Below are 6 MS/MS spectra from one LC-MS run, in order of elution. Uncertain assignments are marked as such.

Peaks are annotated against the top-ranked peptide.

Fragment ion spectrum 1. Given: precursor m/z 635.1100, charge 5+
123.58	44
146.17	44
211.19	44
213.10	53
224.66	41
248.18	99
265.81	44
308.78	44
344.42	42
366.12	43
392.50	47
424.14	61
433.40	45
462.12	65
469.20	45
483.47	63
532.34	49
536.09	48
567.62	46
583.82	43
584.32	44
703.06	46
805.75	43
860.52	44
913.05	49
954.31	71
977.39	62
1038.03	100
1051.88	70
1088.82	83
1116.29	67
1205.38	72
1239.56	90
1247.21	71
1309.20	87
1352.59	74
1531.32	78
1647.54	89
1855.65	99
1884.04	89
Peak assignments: no ion series assigned
Shortlist: no peptide assigned
Neutral mass: 3170.514 Da

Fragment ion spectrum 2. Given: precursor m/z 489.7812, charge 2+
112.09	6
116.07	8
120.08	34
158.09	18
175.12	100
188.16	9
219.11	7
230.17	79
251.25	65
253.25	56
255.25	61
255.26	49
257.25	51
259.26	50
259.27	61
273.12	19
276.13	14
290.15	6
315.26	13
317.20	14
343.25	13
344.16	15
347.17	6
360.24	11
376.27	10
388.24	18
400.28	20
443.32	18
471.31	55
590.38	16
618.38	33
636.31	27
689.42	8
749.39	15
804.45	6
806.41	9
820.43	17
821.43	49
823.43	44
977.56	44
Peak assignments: 175.12 -> y1 +R, 290.15 -> y5^2+, 636.31 -> y6 +G, 343.25 -> b1 +(tmt)-I, 400.28 -> b2 +G, 471.31 -> b3 +A, 618.38 -> b4 +F, 158.09 -> y1-NH3, 344.16 -> y3-NH3, 315.26 -> a1, 443.32 -> a3, 590.38 -> a4, 276.13 -> GAF internal, 112.09 -> immonium R-NH3, 120.08 -> immonium F, 230.17 -> intact tag
Shortlist:
#1 (tmt)-IGAFGER [0.70]
Neutral mass: 977.548 Da

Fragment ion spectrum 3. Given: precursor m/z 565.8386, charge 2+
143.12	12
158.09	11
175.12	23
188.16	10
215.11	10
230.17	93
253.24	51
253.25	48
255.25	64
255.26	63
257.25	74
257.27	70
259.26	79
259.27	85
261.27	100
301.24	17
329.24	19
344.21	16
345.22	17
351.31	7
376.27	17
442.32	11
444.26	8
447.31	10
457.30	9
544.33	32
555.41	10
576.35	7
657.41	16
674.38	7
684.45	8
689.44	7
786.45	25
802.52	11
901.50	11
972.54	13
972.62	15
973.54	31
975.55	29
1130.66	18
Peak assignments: 175.12 -> y1 +R, 345.22 -> y3 +LG, 674.38 -> y6 +SIE, 344.21 -> b1 +(tmt)-N, 457.30 -> b2 +L, 544.33 -> b3 +S, 657.41 -> b4 +I, 786.45 -> b5 +E, 158.09 -> y1-NH3, 215.11 -> y2-NH3, 1130.66 -> p, 230.17 -> intact tag
Shortlist:
#1 (tmt)-NLSIELGR [0.85]
Bonds covered: 6 of 7
Neutral mass: 1129.663 Da

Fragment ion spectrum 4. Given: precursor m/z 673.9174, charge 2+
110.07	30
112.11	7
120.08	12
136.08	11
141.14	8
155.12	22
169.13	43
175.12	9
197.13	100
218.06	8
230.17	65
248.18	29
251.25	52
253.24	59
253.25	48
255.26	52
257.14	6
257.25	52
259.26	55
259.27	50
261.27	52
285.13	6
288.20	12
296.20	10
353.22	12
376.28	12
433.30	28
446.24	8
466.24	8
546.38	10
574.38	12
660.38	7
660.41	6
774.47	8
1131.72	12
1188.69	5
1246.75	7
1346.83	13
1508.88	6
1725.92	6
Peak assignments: 376.28 -> y1 +K(tmt), 574.38 -> y3 +PT, 446.24 -> b2 +(tmt)-TD, 660.38 -> b4 +LT, 1346.83 -> p, 230.17 -> intact tag
Shortlist:
#1 (tmt)-TDLTLPTK(tmt) [0.55]
Neutral mass: 1345.820 Da

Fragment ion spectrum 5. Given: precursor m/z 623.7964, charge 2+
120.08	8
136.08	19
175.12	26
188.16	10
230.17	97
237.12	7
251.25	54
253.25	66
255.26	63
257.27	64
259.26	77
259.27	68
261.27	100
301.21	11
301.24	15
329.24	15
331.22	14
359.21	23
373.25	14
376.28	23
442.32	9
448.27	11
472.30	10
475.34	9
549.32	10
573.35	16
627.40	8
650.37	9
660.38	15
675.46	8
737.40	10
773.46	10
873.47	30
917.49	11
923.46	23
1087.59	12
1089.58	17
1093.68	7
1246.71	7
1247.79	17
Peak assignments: no ion series assigned
Shortlist: no confident match
Neutral mass: 1245.578 Da

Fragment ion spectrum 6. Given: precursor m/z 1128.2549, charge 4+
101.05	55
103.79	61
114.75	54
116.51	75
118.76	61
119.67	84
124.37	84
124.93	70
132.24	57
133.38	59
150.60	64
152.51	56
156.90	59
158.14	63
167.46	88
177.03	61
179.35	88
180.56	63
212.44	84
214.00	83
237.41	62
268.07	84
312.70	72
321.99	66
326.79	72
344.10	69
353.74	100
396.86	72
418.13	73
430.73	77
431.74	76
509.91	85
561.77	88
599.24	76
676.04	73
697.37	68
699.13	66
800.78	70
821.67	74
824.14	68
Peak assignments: no ion series assigned
Shortlist: unassigned
Neutral mass: 4508.990 Da

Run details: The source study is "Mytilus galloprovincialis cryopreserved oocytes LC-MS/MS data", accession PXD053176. Organism of origin: Mytilus galloprovincialis. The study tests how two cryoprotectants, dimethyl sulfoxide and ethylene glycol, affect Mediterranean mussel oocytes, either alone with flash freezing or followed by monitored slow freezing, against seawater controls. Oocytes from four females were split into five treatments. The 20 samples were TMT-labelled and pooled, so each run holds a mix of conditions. Conditions of this sample: material: oocytes; multiplexed conditions: seawater control, DMSO 1.5 M, ethylene glycol 1.5 M, each cryoprotectant with flash freezing or monitored slow freezing; fraction: 5. Digestion enzyme: trypsin. Instrument = LTQ Orbitrap Elite.